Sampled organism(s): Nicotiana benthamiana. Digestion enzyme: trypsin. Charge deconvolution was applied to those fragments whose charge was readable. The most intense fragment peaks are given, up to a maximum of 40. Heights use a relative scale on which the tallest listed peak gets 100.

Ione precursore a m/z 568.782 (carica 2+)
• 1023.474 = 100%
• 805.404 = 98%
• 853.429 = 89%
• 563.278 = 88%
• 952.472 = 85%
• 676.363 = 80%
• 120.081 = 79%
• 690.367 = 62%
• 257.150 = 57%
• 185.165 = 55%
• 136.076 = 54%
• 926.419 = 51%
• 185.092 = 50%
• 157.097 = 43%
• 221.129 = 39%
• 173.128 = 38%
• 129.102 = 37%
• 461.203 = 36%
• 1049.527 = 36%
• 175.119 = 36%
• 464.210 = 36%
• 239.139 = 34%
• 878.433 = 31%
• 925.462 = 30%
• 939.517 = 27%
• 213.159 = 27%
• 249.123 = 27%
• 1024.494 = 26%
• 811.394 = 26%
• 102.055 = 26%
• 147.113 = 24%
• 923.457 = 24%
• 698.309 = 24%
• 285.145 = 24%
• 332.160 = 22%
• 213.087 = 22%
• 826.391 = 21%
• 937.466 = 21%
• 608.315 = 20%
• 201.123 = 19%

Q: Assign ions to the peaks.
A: {"102.055": "imm E", "120.081": "imm F", "157.097": "a2", "175.119": "y1", "185.092": "b2", "332.160": "b3", "461.203": "b4", "464.210": "y4", "563.278": "y5", "676.363": "y6", "805.404": "y7", "952.472": "y8", "1049.527": "y9"}

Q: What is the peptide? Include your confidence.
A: SPFEIVSSDR
Reliability: very high, 99%

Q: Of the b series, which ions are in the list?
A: b2, b3 and b4.

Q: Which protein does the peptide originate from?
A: Thioredoxin reductase (LOC104218868, A0A1U7W0E9, Nicotiana sylvestris), residues 139 to 148 (other genes whose proteins hold it: 1).

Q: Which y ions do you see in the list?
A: y1, y4, y5, y6, y7, y8 and y9.